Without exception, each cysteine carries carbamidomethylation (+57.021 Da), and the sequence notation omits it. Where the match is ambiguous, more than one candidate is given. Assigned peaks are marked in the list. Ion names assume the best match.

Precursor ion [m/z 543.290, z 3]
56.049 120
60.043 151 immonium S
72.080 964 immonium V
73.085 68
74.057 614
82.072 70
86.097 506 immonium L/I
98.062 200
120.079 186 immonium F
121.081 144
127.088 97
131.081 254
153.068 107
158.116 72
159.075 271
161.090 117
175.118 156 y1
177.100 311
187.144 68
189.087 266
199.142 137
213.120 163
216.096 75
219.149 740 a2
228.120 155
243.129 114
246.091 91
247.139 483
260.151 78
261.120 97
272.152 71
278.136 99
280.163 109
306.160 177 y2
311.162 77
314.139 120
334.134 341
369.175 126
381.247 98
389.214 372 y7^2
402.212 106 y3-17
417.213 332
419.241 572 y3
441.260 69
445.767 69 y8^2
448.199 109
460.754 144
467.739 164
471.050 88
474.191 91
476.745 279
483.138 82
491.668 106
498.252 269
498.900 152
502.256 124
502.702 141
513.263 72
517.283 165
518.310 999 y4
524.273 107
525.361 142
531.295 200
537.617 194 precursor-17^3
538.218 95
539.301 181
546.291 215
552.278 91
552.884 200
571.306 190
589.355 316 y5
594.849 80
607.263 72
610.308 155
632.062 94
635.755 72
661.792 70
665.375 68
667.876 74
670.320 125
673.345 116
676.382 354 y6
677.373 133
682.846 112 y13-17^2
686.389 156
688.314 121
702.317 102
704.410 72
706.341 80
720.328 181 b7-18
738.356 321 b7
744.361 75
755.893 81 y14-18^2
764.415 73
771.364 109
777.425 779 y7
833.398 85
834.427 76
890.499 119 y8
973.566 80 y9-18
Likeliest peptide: VFGEFGTITSAVLMR
Posterior probability: 0.99
Formula: C74H118N18O21S
Matched intensity: 41%
Cleavages seen: 8 of 14
From protein: Polyadenylate-binding protein (L484_002253, W9SEC5)
Location: 226-240
Residues the ladder does not order: V1-T7

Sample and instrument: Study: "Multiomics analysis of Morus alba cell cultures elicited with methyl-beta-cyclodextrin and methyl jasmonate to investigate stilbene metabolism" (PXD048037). Species: Morus alba. Digestion of the proteins employed trypsin. Fragmentation by CID; spectra measured on 6550 iFunnel Q-TOF LC/MS.